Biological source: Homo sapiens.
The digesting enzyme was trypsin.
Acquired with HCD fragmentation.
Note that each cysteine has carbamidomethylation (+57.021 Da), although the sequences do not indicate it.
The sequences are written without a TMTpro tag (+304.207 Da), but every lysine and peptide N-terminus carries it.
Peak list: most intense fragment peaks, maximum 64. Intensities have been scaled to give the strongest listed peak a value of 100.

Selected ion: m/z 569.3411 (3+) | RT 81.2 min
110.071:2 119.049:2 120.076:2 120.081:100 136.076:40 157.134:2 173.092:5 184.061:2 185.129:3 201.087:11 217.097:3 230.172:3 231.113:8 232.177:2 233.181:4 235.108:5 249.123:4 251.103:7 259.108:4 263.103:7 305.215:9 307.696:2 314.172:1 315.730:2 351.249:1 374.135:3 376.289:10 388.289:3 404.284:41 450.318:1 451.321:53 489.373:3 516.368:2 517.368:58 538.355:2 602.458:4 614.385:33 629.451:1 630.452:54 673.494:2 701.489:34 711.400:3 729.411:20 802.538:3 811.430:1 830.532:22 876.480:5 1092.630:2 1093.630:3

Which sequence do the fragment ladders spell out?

Precursor m/z 569.3411, charge 3+, neutral mass 1705.001 Da.

For the y series, read from the C-terminus and start from water plus a proton (19.018):
y1 451.321: +432.303 = K(+304.21)
y2 614.385: +163.064 = Y
y3 729.411: +115.026 = D
y4 876.480: +147.069 = F
Spacing between the final y ion and MH+: 829.53 = an unassigned stretch

b series | from N-terminus | start H+ (1.007):
b1 404.284: +403.277 = V with the terminal +304.21
b2 517.368: +113.084 = L/I
b3 630.452: +113.084 = L/I
b4 701.489: +71.037 = A
b5 830.532: +129.043 = E
b7 1092.630: +262.098 = possibly D + F, or M + M (order not shown)
Step from the final b ion to the whole peptide (MH+ - H2O): 595.37 = possibly K(+304.21) + Y (order not shown)

The matched sequence, VILAEFDYK, has a theoretical mass of 1704.995 Da. Telling L from I takes more than these masses.

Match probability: 0.99
Ions assigned:
y1 451.321
y2 614.385
y2(2+) 307.696
y3 729.411
y4 876.480
b1 404.284
b2 517.368
b3 630.452
b4 701.489
b5 830.532
b7 1092.630
y3-H2O 711.400
a1 376.289
a2 489.373
a3 602.458
a4 673.494
a5 802.538
internal LA-CO 157.134
internal AE-CO 173.092
internal LA 185.129
internal AE 201.087
internal FD-CO 235.108
internal FD 263.103
internal LAE 314.172
imm. F 120.081
imm. Y 136.076
tag ion 305.215
b7+i 1093.630